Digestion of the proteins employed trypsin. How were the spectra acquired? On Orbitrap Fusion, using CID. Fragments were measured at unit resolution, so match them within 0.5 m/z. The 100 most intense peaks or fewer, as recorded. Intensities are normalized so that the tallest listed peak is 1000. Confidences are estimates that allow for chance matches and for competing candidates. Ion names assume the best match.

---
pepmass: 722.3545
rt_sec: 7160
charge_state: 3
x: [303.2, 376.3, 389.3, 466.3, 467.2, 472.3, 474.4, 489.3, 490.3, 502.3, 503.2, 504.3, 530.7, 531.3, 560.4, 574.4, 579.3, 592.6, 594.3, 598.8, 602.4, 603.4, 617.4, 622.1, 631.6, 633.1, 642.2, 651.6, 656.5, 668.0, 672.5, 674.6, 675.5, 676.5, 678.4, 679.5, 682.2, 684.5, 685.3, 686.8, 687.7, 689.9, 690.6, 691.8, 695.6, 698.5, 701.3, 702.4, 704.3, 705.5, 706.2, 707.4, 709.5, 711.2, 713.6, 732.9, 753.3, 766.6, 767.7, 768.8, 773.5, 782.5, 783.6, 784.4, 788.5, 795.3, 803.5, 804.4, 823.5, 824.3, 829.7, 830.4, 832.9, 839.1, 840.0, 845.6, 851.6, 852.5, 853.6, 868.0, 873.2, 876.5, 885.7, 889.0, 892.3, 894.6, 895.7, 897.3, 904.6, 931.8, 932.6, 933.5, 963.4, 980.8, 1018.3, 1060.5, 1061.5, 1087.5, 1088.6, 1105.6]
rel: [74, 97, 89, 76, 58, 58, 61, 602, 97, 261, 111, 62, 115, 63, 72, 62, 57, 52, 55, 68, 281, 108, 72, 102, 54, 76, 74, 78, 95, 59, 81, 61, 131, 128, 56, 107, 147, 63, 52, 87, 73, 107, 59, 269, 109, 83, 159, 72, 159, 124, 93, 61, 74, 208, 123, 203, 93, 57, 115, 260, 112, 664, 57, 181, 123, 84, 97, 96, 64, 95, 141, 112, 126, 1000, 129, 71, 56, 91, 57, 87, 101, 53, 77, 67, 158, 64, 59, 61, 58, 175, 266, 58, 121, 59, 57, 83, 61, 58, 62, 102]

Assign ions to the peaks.
y2 at 303.2; y3 at 489.3; y4 at 602.4; y5 at 701.3; y9 at 1105.6; b3 at 502.3; b5 at 656.5; b6 at 784.4; b8 at 1060.5; b9++ at 574.4; b11++ at 675.5; b12++ at 732.9; b13++ at 782.5; b14++ at 839.1; y3-NH3 at 472.3; b13-H2O++ at 773.5; a3 at 474.4; y3 M+1 at 490.3; b3 M+1 at 503.2; y4 M+1 at 603.4; y5 M+1 at 702.4; b8 M+1 at 1061.5

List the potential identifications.
(tmt)-ASNPGQFESDSDVLWQR, confident, 99%